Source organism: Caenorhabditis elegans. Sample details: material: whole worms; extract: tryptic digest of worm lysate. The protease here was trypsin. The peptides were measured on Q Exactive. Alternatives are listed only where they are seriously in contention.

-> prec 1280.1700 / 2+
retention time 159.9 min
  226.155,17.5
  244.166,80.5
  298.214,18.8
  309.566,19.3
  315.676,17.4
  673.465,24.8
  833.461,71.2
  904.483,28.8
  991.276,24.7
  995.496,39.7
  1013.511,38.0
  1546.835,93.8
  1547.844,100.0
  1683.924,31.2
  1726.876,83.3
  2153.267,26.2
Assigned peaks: 244.166 is y2, 833.461 is y7, 904.483 is y8, 1546.835 is y14, 1683.924 is y15, 298.214 is b3, 1013.511 is b10, 1726.876 is b17, 226.155 is y2-H2O, 995.496 is b10-H2O, 1547.844 is y14 iso1
Potential peptides:
1. ILAYGDAATHPLDFAVAPTLMFPK (0.90)
Modifications: none
Calculated monoisotopic mass: 2558.3243 Da
Precursor mass error: +0.4 ppm
Explained intensity: 84%
Cleavages seen: 6 of 23
From protein: Acetyl-CoA acetyltransferase homolog, mitochondrial (kat-1, Q22100)
Species: Caenorhabditis elegans
Neutral mass: 2558.325 Da
Order not fixed by the main ion series: I1-A3, Y4-T9, P11-V16, P18-F22, P23-K24